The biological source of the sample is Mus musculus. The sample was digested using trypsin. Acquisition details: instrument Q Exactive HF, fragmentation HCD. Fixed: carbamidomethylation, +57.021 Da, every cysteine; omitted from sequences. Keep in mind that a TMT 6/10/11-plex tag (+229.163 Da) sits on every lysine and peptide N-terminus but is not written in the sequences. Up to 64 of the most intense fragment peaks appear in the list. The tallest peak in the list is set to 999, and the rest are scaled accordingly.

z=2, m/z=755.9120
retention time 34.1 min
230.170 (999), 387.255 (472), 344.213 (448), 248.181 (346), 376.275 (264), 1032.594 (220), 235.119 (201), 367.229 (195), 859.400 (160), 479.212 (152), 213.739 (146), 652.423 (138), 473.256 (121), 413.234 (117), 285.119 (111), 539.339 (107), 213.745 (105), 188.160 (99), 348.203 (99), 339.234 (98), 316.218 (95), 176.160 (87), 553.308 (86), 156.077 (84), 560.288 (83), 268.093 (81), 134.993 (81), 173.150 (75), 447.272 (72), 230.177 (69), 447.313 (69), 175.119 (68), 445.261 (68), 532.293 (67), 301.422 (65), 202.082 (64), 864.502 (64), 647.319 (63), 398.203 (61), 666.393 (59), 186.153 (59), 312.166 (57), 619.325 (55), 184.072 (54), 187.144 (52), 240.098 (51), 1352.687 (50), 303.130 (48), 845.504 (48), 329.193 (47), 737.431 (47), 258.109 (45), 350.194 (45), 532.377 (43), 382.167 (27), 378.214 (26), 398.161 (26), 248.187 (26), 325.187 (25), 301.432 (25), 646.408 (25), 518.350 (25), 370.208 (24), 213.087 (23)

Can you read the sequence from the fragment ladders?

The precursor, m/z 755.9120 with charge state 2+, has neutral mass 1509.809 Da.

y ladder (C-terminus first), start = water + proton (19.018):
y1 376.275: +357.257 = K(+229.16)
y2 539.339: +163.064 = Y
y3 652.423: +113.084 = L/I
y5 864.502: +212.079 = maybe D + P; order not shown
Last y ion to whole peptide (MH+): 646.31 = a gap (residues unknown)

Start at 1.007 (a proton) and follow the b series from the N-terminus:
b1 344.213: +343.206 = N with the terminal +229.16
b2 473.256: +129.043 = E
b3 560.288: +87.032 = S
b4 647.319: +87.031 = S
b6 859.400: +212.081 = maybe D + P; order not shown
MH+ - H2O - last b ion: 633.41 = a gap (residues unknown)

Putting the steps together: NESS<212.081>LYK. This is not a full sequence. L stands for leucine or isoleucine, which have the same mass.

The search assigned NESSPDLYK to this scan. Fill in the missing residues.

PD accounts for the 212.081 gap (calc. 212.080).
Whole peptide: calculated 1509.808 Da, measured 1509.809.

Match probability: 0.99
Interpreted peaks: 376.275: y1, 539.339: y2, 652.423: y3, 864.502: y5, 344.213: b1, 473.256: b2, 560.288: b3, 647.319: b4, 859.400: b6, 316.218: a1, 445.261: a2, 532.293: a3, 619.325: a4, 230.170: cleaved tag